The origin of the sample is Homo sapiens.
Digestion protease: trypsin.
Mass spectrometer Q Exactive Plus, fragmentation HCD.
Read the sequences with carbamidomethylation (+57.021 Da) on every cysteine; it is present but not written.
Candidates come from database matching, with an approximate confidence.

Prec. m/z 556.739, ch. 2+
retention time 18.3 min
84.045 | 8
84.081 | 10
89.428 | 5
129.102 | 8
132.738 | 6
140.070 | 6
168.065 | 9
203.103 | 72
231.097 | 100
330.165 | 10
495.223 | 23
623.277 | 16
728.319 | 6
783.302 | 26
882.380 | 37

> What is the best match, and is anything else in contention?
{"TEVCQTCSK": "99%"}

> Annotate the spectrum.
84.045,Imm-E-H2O
84.081,Imm-K-NH3
129.102,y1-H2O
203.103,a2
231.097,b2
330.165,b3
495.223,y4
623.277,y5
882.380,y7

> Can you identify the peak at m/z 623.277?
m/z 623.277 is assigned as y5, that is, the last 5 residues (QTCSK), charge 1+.

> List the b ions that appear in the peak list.
b2 and b3.

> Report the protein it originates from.
Pre-mRNA-splicing factor RBM22 (RBM22, Q9NW64), residues 68 to 76.